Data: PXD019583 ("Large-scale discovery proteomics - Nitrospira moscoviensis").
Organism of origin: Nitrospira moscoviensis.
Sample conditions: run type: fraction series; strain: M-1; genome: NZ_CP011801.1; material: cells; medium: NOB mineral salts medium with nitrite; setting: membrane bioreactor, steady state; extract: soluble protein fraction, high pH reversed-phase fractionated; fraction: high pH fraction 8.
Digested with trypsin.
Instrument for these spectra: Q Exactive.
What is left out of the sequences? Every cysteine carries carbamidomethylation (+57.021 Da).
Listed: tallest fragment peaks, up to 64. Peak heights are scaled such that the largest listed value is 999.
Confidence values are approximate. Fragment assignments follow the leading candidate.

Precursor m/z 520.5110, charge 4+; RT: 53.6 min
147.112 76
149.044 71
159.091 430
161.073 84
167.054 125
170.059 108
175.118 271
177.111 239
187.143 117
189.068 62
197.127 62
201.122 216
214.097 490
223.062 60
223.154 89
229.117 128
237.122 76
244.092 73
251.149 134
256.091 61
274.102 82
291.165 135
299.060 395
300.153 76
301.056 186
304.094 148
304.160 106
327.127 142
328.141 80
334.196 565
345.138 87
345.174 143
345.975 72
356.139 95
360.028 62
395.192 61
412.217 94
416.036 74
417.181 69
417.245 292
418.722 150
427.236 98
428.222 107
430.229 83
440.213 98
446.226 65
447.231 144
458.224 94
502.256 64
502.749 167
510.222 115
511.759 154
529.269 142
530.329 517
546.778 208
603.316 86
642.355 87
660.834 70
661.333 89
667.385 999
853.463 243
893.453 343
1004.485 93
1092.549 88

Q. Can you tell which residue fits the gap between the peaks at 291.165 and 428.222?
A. The separation is 137.057, consistent with histidine (H) at residue mass 137.059.

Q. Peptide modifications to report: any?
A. No modification to report.

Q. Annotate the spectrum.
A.
147.112: y1 +K
291.165: y3 +GS
428.222: y4 +H
529.269: y5 +T
642.355: y6 +L
418.722: y8(2+) +GH
893.453: y9 +G
447.231: y9(2+)
1092.549: y11 +AQ
546.778: y11(2+)
603.316: y12(2+) +L
660.834: y13(2+) +D
1004.485: y20(2+)
244.092: b3 +AGD
345.138: b4 +T
458.224: b5 +I
502.256: y10-H2O(2+)
502.749: y10-NH3(2+)
327.127: b4-H2O
440.213: b5-H2O
430.229: a5
256.091: GDT-H2O internal
274.102: GDT internal
300.153: DLA internal
304.094: GMD internal
417.181: LGMD internal
661.333: y13(2+) iso1

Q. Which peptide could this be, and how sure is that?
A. {"AGDTILGMDLAQGGHLTHGSK": "confident"}

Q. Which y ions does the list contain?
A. y1, y3, y4, y5, y6, y8, y9, y11, y12, y13 and y20.

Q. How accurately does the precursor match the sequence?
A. The calculated m/z comes out at 520.5126, for an error of -3.2 ppm.

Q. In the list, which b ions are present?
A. b3, b4 and b5.

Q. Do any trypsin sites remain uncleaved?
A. No, none.